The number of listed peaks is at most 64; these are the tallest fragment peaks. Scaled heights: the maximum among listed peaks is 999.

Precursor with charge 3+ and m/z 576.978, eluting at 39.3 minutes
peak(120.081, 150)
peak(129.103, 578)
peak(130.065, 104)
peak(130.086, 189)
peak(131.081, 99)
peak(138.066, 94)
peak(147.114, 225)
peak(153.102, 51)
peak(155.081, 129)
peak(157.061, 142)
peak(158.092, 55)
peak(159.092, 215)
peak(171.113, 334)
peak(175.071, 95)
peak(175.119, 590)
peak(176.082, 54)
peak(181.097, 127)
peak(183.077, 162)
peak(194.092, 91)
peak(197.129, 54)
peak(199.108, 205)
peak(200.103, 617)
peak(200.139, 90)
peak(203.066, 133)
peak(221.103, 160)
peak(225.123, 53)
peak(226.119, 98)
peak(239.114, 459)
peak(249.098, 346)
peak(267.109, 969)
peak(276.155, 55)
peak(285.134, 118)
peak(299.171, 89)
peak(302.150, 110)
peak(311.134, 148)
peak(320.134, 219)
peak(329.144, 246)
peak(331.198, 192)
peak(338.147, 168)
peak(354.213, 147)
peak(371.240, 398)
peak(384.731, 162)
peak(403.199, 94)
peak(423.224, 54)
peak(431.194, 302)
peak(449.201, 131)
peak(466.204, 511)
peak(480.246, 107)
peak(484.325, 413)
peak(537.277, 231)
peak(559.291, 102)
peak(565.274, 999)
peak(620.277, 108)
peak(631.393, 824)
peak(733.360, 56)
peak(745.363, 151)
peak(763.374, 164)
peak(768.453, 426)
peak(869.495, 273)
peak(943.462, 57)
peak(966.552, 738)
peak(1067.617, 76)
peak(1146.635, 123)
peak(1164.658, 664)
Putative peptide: HEAQVPTPTHFLPVR, secure, 99%
Formula: C79H121N23O21
Matched intensity: 73%
Cleavages seen: 11 of 14
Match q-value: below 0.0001
Fragment ions: 120.081: immonium F; 158.092: y1-NH3; 171.113: int. PT-CO; 175.119: y1; 181.097: int. PT-H2O; 197.129: int. VP; 199.108: int. PT; 200.103: int. AQ; 239.114: a2; 249.098: b2-H2O; 267.109: b2; 285.134: int. HF; 299.171: int. AQV; 311.134: int. EAQ-H2O; 320.134: b3-H2O; 329.144: int. EAQ; 338.147: b3; 354.213: y3-NH3; 371.240: y3; 384.731: y6²⁺; 466.204: b4; 484.325: y4; 537.277: a5; 565.274: b5; 631.393: y5; 745.363: b7-H2O; 763.374: b7; 768.453: y6; 869.495: y7; 943.462: b9-H2O; 966.552: y8; 1146.635: y10-H2O; 1164.658: y10

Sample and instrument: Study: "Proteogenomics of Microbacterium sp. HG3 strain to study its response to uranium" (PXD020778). Source species: Microbacterium sp. Sample details: strain: HG3. The digestion used trypsin. Instrument: Q Exactive HF.